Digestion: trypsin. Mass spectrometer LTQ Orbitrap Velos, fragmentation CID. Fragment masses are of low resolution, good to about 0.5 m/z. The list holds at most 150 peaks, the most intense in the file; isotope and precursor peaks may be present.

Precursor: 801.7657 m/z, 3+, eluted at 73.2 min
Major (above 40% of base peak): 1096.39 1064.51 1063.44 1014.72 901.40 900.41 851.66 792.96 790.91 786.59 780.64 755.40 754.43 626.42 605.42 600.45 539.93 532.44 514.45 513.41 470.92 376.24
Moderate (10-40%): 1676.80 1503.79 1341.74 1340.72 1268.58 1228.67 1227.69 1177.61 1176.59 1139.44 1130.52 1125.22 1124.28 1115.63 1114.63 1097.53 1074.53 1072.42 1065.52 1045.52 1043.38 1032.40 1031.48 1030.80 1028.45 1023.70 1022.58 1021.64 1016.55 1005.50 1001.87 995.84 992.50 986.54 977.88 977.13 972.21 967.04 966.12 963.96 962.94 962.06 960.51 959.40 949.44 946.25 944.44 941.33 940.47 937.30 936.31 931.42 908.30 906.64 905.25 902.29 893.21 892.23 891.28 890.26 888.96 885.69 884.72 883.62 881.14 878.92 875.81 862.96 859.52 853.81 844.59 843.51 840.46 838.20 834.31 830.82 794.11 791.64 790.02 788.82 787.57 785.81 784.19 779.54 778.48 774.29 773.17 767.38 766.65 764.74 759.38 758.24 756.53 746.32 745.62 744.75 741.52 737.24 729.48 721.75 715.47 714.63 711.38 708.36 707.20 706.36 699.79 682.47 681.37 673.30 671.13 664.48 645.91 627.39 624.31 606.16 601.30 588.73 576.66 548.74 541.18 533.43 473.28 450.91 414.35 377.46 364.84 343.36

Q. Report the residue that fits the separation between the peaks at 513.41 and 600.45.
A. gap=87.04; residue=serine (S); residue mass=87.03

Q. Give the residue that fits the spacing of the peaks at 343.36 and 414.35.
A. Spacing 70.99 -> alanine (A), residue mass 71.04.

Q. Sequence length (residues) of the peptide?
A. Number of residues: 17.

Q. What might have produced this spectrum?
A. (+229.16)-IAPDQWSSLLYGDQSHK(+229.16) (prob. 0.99)

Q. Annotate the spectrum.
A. 343.36: b1; 376.24: y1; 414.35: b2; 513.41: y2; 532.44: y7^2; 588.73: y8^2; 600.45: y3; 601.30: y3 M+1; 605.42: b9-18^2; 626.42: b4; 627.39: b4 M+1; 671.13: b10^2; 754.43: b5; 843.51: y5; 900.41: y6; 901.40: y6 M+1; 940.47: b6; 946.25: b15^2; 995.84: y15^2; 1014.72: b16^2; 1031.48: y16^2; 1063.44: y7; 1064.51: y7 M+1; 1114.63: b8; 1176.59: y8; 1177.61: y8 M+1; 1227.69: b9; 1340.72: b10; 1503.79: b11

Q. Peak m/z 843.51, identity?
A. The signal at m/z 843.51 is annotated y5: the last 5 residues (DQSHK), charge 1+.

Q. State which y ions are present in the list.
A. y1, y2, y3, y5, y6, y7, y8, y15 and y16.

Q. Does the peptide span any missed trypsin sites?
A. None were missed.